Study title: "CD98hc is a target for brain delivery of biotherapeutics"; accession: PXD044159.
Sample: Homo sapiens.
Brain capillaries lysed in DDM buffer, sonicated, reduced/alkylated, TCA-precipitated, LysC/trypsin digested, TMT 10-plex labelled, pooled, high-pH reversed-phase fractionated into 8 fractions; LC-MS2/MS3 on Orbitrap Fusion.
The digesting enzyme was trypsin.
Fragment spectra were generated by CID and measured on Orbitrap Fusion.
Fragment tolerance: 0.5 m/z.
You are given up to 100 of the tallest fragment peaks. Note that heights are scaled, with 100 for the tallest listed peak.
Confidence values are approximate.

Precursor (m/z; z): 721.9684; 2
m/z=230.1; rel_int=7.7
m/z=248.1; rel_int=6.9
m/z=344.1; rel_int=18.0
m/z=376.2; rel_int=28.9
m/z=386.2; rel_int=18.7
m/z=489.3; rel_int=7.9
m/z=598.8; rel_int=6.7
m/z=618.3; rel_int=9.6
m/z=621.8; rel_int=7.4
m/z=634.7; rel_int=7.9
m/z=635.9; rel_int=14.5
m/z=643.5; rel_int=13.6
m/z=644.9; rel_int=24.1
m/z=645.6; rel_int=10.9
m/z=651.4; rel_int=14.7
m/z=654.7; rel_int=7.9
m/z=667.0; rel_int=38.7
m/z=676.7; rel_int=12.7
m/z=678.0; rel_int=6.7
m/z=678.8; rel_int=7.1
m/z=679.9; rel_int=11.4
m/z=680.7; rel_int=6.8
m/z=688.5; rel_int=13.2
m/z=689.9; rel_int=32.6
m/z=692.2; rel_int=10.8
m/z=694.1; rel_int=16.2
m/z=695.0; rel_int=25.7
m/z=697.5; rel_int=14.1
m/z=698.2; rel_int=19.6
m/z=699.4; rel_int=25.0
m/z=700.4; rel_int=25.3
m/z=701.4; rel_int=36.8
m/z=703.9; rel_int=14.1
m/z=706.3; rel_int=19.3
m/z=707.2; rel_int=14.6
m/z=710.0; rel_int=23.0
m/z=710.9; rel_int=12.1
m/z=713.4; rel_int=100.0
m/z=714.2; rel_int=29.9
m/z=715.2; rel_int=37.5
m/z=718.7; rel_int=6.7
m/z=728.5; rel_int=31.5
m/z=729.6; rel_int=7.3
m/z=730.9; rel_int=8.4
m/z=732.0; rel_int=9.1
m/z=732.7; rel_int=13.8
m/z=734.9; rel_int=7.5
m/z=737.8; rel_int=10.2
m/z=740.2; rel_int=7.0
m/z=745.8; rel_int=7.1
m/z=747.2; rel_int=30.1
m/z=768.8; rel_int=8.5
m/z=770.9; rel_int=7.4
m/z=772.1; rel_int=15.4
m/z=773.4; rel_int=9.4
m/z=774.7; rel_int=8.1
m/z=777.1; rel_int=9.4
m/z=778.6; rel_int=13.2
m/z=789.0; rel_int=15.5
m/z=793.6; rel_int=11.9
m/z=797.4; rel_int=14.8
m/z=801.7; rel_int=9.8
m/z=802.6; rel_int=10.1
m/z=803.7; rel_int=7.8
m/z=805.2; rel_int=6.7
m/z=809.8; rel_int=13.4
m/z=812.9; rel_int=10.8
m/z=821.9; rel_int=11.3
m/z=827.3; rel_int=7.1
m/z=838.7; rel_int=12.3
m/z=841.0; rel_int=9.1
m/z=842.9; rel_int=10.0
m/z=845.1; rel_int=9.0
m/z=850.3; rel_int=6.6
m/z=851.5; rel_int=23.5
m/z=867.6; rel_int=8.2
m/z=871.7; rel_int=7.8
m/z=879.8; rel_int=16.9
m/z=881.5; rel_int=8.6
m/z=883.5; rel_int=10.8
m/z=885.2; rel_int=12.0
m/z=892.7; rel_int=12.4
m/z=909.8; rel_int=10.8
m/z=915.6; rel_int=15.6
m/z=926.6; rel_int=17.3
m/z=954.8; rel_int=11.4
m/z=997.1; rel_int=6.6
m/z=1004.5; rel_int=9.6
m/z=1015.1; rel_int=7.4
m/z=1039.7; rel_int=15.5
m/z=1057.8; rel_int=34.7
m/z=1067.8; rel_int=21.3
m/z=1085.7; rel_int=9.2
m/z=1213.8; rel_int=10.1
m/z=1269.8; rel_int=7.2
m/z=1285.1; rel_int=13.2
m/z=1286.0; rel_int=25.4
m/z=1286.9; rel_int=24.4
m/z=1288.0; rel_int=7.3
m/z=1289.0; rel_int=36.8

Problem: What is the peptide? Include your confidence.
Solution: (tmt)-RMVVPAALK(tmt)
P(correct): 99%

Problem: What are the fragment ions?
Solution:
376.2: y1
728.5: y5
926.6: y7
1057.8: y8
386.2: b1
715.2: b4
883.5: b6
1067.8: b8
697.5: b4-H2O
713.4: p-H2O++
729.6: y5 iso1

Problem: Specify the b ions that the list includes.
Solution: b1, b4, b6 and b8.

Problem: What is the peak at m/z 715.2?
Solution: At m/z 715.2: b4, corresponding to the first 4 residues (RMVV), charge 1+.

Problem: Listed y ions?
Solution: y1, y5, y7 and y8.

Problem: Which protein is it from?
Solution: Large ribosomal subunit protein uL13 (RPL13A, P40429), residues 117 to 125; number of other genes with the same peptide: 1.